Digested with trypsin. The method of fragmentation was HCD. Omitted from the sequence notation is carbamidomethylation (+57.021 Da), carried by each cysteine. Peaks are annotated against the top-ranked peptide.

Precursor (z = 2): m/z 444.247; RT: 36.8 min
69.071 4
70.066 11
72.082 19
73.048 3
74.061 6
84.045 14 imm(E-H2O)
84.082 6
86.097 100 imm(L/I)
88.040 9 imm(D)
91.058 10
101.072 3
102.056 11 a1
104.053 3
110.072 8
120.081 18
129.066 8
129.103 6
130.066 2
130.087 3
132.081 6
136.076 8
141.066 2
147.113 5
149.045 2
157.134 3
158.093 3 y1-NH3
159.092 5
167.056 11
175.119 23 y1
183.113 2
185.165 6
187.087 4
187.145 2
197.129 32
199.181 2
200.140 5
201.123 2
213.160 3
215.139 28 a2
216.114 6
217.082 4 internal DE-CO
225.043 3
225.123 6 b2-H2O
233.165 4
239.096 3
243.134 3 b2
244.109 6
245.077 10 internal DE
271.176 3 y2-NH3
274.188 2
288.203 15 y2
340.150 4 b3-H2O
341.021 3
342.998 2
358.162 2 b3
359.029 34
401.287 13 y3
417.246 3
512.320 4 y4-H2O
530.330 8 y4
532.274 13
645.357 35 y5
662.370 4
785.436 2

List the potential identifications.
- EIDELLR [98%]

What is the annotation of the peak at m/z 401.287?
The peak at m/z 401.287 comes from y3, that is, the last 3 residues (LLR), charge 1+.

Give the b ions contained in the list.
b2 and b3.